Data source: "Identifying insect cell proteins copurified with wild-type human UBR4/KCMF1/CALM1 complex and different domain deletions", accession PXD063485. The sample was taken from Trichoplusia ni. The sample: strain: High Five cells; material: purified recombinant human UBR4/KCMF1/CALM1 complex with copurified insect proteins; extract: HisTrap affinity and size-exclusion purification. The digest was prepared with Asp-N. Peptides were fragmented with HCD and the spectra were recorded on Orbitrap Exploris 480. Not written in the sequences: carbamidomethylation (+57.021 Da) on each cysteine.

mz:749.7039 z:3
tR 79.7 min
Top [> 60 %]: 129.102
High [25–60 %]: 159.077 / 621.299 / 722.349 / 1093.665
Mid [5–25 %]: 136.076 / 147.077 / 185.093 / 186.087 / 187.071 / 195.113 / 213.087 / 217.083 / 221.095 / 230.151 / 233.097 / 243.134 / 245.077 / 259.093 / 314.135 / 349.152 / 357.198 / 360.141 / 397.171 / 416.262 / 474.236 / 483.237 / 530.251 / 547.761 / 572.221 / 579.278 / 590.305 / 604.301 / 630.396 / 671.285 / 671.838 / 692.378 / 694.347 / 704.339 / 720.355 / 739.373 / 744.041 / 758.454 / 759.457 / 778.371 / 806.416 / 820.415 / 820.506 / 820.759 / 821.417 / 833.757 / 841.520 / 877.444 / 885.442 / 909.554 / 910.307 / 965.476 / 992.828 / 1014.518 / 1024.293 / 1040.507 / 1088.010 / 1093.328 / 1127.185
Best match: DRSYVTKDELYANLTKEMA, secure
Formula: C97H155N25O34S; Calculated monoisotopic mass: 2246.0889 Da; Intensity explained: 31%; Cleavages seen: 11 of 18; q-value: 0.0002; Protein match: Spectrin alpha chain isoform X1 (LOC113494614, A0A7E5VKL6)
Annotated peaks:
* 221.095 = y2
* 579.278 = y5
* 806.416 = y7
* 877.444 = y8
* 1040.507 = y9
* 621.299 = b5
* 722.349 = b6
* 965.476 = b8
* 483.237 = b8^2
* 547.761 = b9^2
* 604.301 = b10^2
* 778.371 = b13^2
* 885.442 = b15^2
* 704.339 = b6-H2O
* 474.236 = b8-H2O^2
* 694.347 = a6
* 744.041 = precursor-NH3^3
* 349.152 = internal YAN
* 136.076 = Imm-Y